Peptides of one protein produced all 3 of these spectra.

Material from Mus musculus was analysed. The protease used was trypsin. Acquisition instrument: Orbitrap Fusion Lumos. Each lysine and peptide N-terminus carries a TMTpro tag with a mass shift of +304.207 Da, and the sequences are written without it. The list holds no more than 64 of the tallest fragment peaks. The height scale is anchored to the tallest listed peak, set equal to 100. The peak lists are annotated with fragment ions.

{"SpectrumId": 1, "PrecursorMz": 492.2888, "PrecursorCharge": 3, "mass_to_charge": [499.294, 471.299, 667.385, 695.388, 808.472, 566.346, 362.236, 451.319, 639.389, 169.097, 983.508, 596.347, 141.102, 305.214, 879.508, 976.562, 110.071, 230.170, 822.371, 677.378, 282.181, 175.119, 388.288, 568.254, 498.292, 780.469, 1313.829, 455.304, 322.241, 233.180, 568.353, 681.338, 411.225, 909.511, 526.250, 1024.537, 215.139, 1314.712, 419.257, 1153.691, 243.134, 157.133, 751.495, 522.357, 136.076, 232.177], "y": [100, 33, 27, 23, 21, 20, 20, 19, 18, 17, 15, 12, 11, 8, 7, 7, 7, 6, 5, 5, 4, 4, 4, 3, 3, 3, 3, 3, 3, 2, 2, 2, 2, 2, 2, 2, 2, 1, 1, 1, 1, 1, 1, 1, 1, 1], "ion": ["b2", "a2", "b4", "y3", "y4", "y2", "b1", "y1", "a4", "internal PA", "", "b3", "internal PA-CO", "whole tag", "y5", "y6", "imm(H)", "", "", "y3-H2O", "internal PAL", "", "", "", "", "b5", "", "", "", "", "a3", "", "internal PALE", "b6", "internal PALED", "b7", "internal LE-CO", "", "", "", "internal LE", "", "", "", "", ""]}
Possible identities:
  GHPALEDK 99%

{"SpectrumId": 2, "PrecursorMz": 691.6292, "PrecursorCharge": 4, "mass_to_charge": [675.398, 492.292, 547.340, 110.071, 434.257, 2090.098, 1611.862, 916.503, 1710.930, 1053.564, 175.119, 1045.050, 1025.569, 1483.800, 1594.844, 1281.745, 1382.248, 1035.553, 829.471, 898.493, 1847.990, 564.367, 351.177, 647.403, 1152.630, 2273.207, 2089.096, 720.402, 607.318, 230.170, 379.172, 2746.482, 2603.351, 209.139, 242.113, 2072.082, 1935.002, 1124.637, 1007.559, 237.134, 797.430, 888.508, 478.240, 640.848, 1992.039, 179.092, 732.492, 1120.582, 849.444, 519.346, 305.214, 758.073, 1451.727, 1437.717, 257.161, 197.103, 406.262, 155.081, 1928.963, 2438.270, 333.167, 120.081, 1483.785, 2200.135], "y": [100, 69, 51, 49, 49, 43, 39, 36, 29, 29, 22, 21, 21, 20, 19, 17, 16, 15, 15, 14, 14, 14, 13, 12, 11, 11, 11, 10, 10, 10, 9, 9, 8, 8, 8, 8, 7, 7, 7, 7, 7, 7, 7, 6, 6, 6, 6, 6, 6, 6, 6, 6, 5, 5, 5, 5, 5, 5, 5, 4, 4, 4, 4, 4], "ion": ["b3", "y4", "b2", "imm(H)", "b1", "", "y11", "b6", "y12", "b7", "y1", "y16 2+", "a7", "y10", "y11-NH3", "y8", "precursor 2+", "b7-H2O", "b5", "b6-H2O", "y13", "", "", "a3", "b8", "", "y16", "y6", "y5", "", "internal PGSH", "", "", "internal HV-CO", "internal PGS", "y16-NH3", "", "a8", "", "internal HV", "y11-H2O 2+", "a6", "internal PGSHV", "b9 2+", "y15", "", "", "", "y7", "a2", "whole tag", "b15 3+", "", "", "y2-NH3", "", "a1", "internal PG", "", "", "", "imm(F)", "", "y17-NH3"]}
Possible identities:
  ELQPGSHVQSDKEIDAFVR 99%

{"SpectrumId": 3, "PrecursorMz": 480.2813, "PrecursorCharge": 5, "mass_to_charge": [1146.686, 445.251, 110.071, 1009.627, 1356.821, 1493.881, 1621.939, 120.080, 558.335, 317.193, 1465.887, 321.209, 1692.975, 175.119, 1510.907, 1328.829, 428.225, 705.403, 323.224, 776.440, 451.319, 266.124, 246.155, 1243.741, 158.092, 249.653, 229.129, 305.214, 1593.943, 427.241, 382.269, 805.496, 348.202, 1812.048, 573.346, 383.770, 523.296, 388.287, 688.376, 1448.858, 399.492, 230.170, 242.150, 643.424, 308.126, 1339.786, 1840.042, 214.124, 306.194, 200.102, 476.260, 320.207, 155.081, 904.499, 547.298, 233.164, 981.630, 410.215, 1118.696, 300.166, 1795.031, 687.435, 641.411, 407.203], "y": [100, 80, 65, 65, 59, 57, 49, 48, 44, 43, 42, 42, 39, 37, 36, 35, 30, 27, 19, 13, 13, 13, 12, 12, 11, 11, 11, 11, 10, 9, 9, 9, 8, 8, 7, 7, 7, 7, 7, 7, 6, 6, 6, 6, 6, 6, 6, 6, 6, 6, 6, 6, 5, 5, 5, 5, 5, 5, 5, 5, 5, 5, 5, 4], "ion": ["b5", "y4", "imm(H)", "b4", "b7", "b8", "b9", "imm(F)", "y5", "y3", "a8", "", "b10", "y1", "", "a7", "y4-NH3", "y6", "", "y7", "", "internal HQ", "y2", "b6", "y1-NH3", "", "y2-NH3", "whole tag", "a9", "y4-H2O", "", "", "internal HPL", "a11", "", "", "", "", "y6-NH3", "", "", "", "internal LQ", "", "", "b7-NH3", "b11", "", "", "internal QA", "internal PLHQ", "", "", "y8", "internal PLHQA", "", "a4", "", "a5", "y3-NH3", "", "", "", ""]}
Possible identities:
  GKTNHPLHQAFLQAAR 99%

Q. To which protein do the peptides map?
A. Choline dehydrogenase, mitochondrial (Chdh, Q8BJ64).

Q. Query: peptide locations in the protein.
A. GKTNHPLHQAFLQAAR (194-209), ELQPGSHVQSDKEIDAFVR (487-505), GHPALEDK (575-582).

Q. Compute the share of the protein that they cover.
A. 43 of its 596 residues (7%).